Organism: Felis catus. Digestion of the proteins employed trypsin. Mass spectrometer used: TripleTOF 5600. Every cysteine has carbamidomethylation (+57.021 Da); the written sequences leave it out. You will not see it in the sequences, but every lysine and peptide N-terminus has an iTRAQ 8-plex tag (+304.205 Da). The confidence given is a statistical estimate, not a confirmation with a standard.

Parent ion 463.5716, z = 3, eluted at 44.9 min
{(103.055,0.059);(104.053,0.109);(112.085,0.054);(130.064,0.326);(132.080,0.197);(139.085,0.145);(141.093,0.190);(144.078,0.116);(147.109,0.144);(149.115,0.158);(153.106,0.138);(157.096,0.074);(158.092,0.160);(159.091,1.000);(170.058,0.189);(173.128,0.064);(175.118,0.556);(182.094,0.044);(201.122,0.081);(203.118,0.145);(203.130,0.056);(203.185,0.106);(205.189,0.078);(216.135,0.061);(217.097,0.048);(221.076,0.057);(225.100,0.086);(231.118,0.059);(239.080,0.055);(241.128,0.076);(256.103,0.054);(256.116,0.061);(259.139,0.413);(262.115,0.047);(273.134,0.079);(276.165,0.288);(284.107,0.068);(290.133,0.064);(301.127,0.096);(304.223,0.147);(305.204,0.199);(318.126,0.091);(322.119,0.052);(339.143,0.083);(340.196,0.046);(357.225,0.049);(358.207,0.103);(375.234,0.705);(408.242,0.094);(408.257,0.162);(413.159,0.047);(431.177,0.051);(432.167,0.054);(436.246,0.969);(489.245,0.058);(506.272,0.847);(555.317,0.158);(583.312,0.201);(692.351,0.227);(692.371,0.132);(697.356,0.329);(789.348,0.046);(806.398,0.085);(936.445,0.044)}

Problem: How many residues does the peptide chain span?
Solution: 8 amino acid residues.

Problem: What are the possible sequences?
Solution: MFNWMVTR
Reliability: firm

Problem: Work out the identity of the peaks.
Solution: {"y1": 175.118, "y2": 276.165, "y3": 375.234, "y4": 506.272, "y5": 692.351, "y6": 806.398, "b1": 436.246, "b2": 583.312, "b3": 697.356, "y1-NH3": 158.092, "y2-NH3": 259.139, "y3-H2O": 357.225, "y3-NH3": 358.207, "y4-NH3": 489.245, "y7-NH3": 936.445, "a1": 408.257, "a2": 555.317, "int. VT-CO": 173.128, "int. VT": 201.122, "int. FN": 262.115, "int. NW-CO": 273.134, "int. NW": 301.127, "int. WM": 318.126, "int. NWM": 432.167, "M immonium": 104.053, "R-NH3 immonium": 112.085, "W immonium": 159.091}

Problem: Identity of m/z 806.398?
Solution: m/z 806.398 is identified as y6, representing the last 6 residues (NWMVTR), charge 1+.